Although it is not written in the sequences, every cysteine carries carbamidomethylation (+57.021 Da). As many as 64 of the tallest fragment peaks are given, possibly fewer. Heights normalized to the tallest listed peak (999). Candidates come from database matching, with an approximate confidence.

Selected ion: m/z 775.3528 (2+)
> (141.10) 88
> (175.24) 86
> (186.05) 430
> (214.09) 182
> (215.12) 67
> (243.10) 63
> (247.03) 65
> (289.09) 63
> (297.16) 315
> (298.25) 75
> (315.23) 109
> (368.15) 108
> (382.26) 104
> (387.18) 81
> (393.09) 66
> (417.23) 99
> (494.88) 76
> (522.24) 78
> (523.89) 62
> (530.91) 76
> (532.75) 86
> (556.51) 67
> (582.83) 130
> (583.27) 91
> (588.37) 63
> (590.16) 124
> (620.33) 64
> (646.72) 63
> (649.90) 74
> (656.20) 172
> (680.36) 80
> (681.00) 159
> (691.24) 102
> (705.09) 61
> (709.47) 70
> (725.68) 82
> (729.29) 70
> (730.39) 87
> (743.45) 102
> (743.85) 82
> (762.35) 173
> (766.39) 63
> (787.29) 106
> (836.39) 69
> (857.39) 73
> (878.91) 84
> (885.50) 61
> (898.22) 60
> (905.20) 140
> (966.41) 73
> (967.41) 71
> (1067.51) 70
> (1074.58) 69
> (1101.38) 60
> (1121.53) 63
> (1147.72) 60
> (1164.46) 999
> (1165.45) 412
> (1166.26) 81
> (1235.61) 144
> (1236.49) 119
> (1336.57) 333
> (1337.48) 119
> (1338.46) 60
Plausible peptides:
#1 NVTAPTCEEMLER: 99%
Modified residues: only the fixed ones | Monoisotopic mass: 1548.6912 Da | Bond coverage: 7 of 12 | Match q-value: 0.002 | Precursor neutral mass: 1548.691 Da | Specificity: one end was not made by the enzyme | Residues whose order the peaks leave open: N1-V2, C7-M10, L11-E12
Peaks accounted for:
175.24,y(1)
186.05,a(2)
214.09,b(2)
297.16,b(3)-H2O
315.23,b(3)
368.15,b(4)-H2O
417.23,y(3)
582.83,y(9)++
766.39,precursor-H2O++
966.41,y(7)
1067.51,y(8)
1164.46,y(9)
1165.45,y(9) isotope
1235.61,y(10)
1236.49,y(10) isotope
1336.57,y(11)
1337.48,y(11) isotope

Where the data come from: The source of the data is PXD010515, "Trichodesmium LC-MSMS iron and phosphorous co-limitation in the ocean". The sample is from Trichodesmium erythraeum IMS101. The proteins were cleaved with trypsin. Recorded on Orbitrap Fusion. Fragment m/z values are accurate only to about 0.5.